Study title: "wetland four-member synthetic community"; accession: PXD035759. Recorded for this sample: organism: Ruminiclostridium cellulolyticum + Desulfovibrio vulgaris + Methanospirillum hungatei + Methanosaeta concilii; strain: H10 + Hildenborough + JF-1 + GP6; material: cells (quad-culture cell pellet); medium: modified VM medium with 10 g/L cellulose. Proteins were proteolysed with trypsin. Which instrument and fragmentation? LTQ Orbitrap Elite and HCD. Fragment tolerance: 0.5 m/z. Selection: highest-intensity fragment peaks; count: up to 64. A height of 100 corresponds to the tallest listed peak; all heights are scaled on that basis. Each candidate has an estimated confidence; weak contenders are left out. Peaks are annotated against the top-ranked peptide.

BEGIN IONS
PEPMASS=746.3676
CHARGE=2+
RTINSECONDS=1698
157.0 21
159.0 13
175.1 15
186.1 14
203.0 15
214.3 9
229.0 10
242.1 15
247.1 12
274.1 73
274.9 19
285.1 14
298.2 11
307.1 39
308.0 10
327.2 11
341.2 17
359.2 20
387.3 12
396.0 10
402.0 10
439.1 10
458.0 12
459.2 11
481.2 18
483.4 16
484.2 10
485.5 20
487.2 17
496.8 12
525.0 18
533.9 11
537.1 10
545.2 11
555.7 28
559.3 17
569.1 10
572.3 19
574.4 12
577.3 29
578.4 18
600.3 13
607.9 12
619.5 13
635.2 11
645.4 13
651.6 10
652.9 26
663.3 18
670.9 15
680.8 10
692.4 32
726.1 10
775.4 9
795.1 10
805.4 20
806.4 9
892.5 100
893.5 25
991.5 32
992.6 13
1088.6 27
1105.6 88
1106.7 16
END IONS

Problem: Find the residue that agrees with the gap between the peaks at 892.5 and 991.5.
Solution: Spacing 99.0 -> valine (V), residue mass 99.1.

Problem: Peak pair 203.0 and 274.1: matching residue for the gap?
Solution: Difference 71.1, in line with alanine (A) (residue mass 71.0).

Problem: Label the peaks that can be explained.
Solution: 175.1 is a2 or y1 | 203.0 is b2 | 274.1 is b3 | 359.2 is a4 | 387.3 is b4 | 559.3 is y5-18 | 572.3 is a6 | 577.3 is y5 | 600.3 is b6 | 645.4 is y12^2 | 692.4 is y6 | 805.4 is y7 | 806.4 is y7 isotope | 892.5 is y8 | 893.5 is y8 isotope | 991.5 is y9 | 992.6 is y9 isotope | 1088.6 is y10-17 | 1105.6 is y10 | 1106.7 is y10 isotope

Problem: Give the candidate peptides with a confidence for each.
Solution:
* SDAINVSIDTTAER [99%]

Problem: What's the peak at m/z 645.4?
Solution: That peak, m/z 645.4, is y12^2: the last 12 residues (AINVSIDTTAER), charge 2+.